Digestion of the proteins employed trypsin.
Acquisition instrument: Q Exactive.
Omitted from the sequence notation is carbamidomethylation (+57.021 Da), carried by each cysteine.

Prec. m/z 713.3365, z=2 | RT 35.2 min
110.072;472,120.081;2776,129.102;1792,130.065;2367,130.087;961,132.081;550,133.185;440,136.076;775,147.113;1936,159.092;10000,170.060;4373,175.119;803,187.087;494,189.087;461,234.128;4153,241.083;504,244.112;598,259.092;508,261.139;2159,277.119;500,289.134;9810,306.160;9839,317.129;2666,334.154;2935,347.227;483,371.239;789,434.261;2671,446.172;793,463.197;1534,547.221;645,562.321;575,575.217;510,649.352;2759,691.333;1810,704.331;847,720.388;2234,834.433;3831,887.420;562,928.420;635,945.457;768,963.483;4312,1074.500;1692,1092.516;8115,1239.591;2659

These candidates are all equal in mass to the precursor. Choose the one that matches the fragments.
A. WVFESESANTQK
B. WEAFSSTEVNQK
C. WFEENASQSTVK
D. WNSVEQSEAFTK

WFEENASQSTVK, choice C. A count of matched b and y ions gives 2 for A, 2 for B, 12 for C and 2 for D.

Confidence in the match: high, 99%
Fragment ions:
ion	m/z
y1	147.113
y3	347.227
y4	434.261
y5	562.321
y6	649.352
y7	720.388
y8	834.433
y9	963.483
y10	1092.516
y11	1239.591
b2	334.154
b3	463.197
y1-H2O	129.102
y1-NH3	130.087
y9-H2O	945.457
y10-H2O	1074.500
a2	306.160
precursor-H2O²⁺	704.331
internal ST	189.087
internal EE-H2O	241.083
internal EE	259.092
internal FE	277.119
immonium F	120.081
immonium W	159.092